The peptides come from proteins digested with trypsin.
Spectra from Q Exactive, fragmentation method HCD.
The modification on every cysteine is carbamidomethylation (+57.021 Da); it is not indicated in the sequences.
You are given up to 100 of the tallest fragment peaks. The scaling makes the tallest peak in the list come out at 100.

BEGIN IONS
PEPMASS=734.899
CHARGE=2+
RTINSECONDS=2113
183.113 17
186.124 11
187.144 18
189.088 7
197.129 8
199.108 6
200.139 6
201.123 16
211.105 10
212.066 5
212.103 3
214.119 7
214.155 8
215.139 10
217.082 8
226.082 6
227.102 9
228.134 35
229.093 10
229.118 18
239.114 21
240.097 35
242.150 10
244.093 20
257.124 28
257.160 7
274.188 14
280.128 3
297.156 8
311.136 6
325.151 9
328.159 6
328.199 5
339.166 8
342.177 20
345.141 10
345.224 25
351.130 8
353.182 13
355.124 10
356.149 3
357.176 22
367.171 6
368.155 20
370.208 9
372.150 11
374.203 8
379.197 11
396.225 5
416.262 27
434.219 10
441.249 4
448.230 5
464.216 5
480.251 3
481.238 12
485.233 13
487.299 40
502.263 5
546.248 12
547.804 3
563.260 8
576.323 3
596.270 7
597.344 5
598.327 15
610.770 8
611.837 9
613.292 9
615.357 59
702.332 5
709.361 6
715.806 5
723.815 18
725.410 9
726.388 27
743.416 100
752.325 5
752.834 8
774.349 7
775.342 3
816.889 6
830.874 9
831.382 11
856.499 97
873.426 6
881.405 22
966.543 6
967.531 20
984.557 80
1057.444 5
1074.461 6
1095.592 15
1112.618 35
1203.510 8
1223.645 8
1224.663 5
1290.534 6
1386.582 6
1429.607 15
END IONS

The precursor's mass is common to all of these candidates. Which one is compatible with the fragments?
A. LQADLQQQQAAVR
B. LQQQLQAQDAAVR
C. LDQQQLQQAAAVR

C, i.e. LDQQQLQQAAAVR. The counts of b and y ions that match are 4 for A, 5 for B and 13 for C.

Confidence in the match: near certain
Fragment ions: y7 743.416; y8 856.499; y9 984.557; y6 615.357; y5 487.299; y10 1112.618; int(QQ) 257.124; y4 416.262; y3 345.224; b3 357.176; int(DQ) 244.093; int(QAAA) 342.177; y9-NH3 967.531; b2 229.118; a2 201.123; y10-NH3 1095.592; y6-NH3 598.327; y2 274.188; b4 485.233; int(DQQ) 372.150; int(QL) 242.150; b2-H2O 211.105; b5 613.292; int(QQL) 370.208; b3-H2O 339.166; y11-NH3 1223.645; int(QL-CO) 214.155; y2-NH3 257.160; b5-NH3 596.270; int(AAA) 214.119; int(QQA) 328.159; y3-NH3 328.199